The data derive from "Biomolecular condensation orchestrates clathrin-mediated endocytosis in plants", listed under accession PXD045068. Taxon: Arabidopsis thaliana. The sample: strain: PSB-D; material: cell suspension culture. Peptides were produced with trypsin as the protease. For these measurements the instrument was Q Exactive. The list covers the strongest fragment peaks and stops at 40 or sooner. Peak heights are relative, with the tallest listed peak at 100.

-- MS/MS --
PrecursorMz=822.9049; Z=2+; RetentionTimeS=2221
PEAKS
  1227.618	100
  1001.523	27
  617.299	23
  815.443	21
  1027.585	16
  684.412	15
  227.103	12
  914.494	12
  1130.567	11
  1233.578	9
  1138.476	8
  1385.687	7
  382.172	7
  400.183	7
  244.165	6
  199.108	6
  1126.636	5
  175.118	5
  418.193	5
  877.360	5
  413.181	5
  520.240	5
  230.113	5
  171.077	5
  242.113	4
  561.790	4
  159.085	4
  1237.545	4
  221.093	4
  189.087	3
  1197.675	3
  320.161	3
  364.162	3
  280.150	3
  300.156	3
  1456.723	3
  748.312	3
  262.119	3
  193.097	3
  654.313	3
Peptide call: STAGTPEWMAPEVLR
Estimated probability: 99%
Elemental formula: C72H113N19O23S
Share of listed intensity explained: 59%
Measured neutral mass: 1643.795 Da
Identified fragments: [(1227.62, "y10"), (1001.52, "y8"), (815.44, "y7"), (227.10, "internal PE"), (1130.57, "y9"), (1385.69, "y12"), (400.18, "b5-H2O"), (199.11, "internal TP"), (175.12, "y1"), (418.19, "b5"), (413.18, "internal PEW"), (230.11, "internal TAG"), (171.08, "b2-H2O"), (242.11, "b3-H2O"), (189.09, "b2"), (1456.72, "y13")]
Probable second peptide in the scan: GFGFVNFENSDDAAR (2+, m/z 823.36): b3 262.12, y8 877.36, y10 1138.48, y11 1237.55